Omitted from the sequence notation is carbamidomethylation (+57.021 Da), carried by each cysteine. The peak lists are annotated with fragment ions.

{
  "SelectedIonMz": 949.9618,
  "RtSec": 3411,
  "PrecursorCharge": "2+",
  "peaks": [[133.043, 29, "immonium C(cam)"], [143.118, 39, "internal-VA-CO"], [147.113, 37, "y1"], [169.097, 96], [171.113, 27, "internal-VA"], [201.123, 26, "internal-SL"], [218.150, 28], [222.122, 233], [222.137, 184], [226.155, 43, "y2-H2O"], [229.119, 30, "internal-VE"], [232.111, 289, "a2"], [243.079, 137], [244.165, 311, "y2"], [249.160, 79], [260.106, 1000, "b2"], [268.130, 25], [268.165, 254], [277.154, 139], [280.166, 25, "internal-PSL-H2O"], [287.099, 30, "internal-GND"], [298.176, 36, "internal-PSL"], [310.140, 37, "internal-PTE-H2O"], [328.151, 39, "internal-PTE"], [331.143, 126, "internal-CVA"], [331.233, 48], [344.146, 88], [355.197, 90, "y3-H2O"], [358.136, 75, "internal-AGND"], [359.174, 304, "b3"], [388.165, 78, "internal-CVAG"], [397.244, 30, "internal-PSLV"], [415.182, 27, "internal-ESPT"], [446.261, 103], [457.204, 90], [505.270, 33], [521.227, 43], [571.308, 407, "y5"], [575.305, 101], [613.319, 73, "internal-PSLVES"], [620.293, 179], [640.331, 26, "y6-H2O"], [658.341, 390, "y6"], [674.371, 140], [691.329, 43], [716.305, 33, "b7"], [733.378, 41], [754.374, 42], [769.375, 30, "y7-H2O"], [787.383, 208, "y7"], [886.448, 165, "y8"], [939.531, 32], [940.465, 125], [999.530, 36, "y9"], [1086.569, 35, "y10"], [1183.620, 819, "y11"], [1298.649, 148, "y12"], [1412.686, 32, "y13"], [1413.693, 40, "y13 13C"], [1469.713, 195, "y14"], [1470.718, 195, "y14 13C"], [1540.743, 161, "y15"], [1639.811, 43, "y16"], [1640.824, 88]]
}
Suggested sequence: VCVAGNDPSLVESPTEPK, 99%
Chemical formula: C80H131N21O30S
Calculated monoisotopic mass: 1897.9091 Da
Mass error: -0.1 ppm
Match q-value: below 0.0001
From protein: Dipeptidyl peptidase family member 6 (KK1_025964, A0A151SBS0)
Residues: 290-307
Organism: Cajanus cajan
Neutral mass: 1897.909 Da
Residues whose order the peaks leave open: V1-C2, P14-E16

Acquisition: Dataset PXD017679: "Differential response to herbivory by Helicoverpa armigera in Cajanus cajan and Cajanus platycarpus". Sample organism: Cajanus cajan. Recorded for this sample: material: leaf. Peptides were generated by digestion with trypsin. MS used: Q Exactive HF.